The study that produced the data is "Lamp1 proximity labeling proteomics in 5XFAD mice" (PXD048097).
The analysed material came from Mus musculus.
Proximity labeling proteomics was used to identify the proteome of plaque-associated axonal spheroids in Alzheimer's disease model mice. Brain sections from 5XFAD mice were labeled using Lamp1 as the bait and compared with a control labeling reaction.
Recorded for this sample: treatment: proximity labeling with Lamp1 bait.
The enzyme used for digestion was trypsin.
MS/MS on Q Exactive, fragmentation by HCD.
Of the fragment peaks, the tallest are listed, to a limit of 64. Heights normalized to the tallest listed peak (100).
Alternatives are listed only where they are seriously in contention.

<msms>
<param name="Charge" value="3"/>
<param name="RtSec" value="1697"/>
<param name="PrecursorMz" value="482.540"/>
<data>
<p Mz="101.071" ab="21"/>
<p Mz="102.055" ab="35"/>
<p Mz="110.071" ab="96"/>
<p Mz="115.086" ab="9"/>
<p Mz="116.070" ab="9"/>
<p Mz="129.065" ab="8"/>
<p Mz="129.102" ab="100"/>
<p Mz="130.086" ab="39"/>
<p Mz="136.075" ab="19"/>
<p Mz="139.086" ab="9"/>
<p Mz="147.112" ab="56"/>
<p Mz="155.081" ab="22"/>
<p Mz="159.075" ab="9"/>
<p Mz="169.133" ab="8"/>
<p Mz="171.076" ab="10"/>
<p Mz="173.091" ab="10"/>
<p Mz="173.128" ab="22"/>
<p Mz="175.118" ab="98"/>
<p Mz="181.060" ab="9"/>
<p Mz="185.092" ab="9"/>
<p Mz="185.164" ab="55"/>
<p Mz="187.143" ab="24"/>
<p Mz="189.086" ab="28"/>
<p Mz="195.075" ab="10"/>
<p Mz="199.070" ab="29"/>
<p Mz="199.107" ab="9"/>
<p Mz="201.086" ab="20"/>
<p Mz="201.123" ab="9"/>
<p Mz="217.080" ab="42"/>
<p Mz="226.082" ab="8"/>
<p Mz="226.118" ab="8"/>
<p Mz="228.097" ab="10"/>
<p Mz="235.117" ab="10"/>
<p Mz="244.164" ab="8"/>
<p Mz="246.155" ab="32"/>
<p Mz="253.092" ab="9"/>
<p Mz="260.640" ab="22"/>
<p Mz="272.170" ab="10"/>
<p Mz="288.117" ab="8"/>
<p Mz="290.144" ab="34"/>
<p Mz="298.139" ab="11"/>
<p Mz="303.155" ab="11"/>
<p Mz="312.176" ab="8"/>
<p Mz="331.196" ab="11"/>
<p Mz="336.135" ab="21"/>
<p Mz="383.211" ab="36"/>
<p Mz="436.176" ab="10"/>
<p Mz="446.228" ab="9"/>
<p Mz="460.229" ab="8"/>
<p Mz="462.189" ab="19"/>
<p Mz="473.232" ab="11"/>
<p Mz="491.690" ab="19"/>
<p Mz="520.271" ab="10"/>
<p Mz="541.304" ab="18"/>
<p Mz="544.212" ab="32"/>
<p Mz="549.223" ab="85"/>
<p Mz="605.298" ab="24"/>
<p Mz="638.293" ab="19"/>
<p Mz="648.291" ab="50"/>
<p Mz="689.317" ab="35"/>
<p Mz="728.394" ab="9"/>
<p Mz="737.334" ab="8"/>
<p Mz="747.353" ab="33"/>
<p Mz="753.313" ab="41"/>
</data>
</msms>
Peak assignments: 175.118: y1+, 110.071: imm(H), 383.211: y3+, 102.055: imm(E), 544.212: y9++, 246.155: y2+, 260.640: y4++, 336.135: y5++, 491.690: y8-H2O++, 228.097: b3-H2O+, 436.176: y7++, 520.271: y4+, 446.228: b5+, 288.117: internal SEA
Possible identities:
* GSTISEAEC[+47.9847]HHAR	good
Elemental formula: C55H88N20O24S
Intensity explained: 29%
Backbone bonds with an ion: 8 of 12
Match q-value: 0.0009
Precursor neutral mass: 1444.598 Da